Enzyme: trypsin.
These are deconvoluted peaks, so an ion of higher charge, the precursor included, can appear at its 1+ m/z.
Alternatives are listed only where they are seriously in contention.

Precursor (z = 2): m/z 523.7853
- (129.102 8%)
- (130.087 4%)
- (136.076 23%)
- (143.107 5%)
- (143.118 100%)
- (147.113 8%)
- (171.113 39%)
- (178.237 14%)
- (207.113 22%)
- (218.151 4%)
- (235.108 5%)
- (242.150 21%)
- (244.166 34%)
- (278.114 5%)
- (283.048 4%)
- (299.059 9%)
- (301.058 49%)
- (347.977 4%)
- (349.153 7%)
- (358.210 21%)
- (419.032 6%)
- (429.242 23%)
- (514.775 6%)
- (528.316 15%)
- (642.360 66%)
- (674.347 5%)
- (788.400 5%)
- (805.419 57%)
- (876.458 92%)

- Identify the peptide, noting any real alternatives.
  GIAYNVANPK (0.99)

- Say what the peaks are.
  y1-H2O = 129.102, y1-NH3 = 130.087, imm. Y = 136.076, a2 = 143.118, y1 = 147.113, b2 = 171.113, int(AY-CO) = 207.113, int(AY) = 235.108, b3 = 242.150, y2 = 244.166, int(YN) = 278.114, int(AYN) = 349.153, y3 = 358.210, y4 = 429.242, prec-H2O++ = 514.775, y5 = 528.316, y6 = 642.360, y7-NH3 = 788.400, y7 = 805.419, y8 = 876.458

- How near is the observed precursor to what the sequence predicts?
  Referenced to the computed m/z of 523.7851, the error is +0.4 ppm.

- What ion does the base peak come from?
  The signal at m/z 143.118 corresponds to a2, namely the first 2 residues (GI), charge 1+, minus CO.

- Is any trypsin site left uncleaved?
  There are none.